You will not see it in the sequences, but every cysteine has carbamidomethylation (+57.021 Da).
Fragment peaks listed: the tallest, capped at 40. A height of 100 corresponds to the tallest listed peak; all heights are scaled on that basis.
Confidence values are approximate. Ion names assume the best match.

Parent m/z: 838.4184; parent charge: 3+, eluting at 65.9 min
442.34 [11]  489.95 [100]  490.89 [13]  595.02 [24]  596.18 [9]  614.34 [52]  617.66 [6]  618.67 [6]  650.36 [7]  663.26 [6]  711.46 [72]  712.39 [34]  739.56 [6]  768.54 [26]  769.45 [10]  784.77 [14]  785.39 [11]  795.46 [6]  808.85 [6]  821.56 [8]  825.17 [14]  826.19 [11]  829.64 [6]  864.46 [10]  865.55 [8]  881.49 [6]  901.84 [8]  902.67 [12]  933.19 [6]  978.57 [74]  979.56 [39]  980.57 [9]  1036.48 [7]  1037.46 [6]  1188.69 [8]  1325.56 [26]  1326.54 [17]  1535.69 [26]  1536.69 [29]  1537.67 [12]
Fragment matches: y4 at 442.34, y10++ at 489.95, y12++ at 595.02, b7 at 650.36, b13++ at 663.26, y7 at 711.46, y7 iso1 at 712.39, b9 at 864.46, y9 at 881.49, b18++ at 901.84, y10 at 978.57, b21++ at 1036.48, y12 at 1188.69, b13 at 1325.56, b13 iso1 at 1326.54, b15 at 1535.69, b15 iso1 at 1536.69
Rank 1: GEP(+15.99)GPPVDVDSCVPIPGLP(+15.99)GVP(+15.99)GPR (prob. 30%)
Neutral mass: 2512.233 Da

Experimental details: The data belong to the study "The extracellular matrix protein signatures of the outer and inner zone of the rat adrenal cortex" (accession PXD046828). Species of origin: Rattus norvegicus. Experimental condition: strain: Sprague-Dawley; extract: decellularized extracellular matrix; sex: female. The digesting enzyme was trypsin. Run on LTQ Orbitrap Velos, fragmented with CID. Fragment masses are of low resolution, good to about 0.5 m/z.